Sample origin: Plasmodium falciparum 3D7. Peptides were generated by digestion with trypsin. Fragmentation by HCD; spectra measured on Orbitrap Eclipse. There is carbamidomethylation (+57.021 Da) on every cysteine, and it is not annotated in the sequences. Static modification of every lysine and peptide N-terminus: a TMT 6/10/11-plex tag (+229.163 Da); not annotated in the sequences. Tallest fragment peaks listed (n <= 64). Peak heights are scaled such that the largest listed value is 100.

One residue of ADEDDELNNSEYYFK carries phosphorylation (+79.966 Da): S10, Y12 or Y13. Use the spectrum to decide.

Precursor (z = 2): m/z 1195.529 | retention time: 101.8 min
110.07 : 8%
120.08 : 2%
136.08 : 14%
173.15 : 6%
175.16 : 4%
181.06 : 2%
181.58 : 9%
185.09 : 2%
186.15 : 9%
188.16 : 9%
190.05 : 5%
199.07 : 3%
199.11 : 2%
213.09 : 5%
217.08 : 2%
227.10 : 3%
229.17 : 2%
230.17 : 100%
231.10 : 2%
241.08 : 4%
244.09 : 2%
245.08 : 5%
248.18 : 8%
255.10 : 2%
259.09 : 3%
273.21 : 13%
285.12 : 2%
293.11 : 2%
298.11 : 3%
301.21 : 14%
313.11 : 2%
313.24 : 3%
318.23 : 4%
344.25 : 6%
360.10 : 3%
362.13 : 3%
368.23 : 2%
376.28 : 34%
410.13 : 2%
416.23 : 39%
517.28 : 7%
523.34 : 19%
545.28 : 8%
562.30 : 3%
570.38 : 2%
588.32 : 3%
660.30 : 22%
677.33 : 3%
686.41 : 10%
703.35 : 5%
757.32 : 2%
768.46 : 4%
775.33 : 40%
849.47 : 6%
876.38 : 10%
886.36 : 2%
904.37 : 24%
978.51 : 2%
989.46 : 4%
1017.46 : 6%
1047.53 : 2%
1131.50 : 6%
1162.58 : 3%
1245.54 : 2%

The modification is assigned to S10: ADEDDELNNS(ph)EYYFK. S10, not Y12, is consistent with y4 at 849.47 and y5 at 978.51. A fit to y3 at 686.41, y4 at 849.47 and y5 at 978.51 is obtained with S10 and not with Y13.

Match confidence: 99%
Explained peaks:
whole tag	230.17
b5	775.33
b2	416.23
y1	376.28
b6	904.37
b4	660.30
y2	523.34
b1	301.21
immonium Y	136.08
a1	273.21
y3	686.41
a6	876.38
b3	545.28
a3	517.28
b7	1017.46
b8	1131.50
y4	849.47
DE internal	245.08
a7	989.46
DED internal	360.10
y6-H3PO4	1047.53
b9	1245.54
b5-H2O	757.32
b6-H2O	886.36
EY internal	293.11
immonium F	120.08
y5	978.51
DE-CO internal	217.08